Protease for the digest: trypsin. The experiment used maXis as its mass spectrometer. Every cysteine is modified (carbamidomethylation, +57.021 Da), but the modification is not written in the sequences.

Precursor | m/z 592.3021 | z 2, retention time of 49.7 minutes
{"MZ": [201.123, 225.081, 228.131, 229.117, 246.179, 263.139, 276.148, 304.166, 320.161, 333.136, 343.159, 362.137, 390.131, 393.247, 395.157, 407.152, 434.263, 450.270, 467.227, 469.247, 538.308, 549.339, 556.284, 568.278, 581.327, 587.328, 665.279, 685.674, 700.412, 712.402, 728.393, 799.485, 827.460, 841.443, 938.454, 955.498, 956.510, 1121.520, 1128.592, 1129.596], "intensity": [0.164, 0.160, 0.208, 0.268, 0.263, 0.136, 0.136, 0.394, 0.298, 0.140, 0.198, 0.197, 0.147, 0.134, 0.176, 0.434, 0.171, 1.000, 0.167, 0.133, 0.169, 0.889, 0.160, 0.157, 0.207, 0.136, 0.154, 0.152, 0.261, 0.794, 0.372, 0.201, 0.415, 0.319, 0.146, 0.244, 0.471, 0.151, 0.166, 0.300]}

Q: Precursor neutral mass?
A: With 1.00728 as the proton mass, (m/z − 1.00728) × 2 = 1182.590 Da.

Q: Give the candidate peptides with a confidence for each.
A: DLNEYVGFVK
Certainty: 99%
Also possible: none in contention

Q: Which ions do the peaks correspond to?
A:
201.123,a2
228.131,int. LN
229.117,b2
246.179,y2
263.139,int. YV
304.166,int. VGF
320.161,int. YVG
343.159,b3
393.247,y3
407.152,int. NEY
450.270,y4
467.227,int. YVGF
469.247,y8-18^2
549.339,y5
712.402,y6
841.443,y7
938.454,y8-17
955.498,y8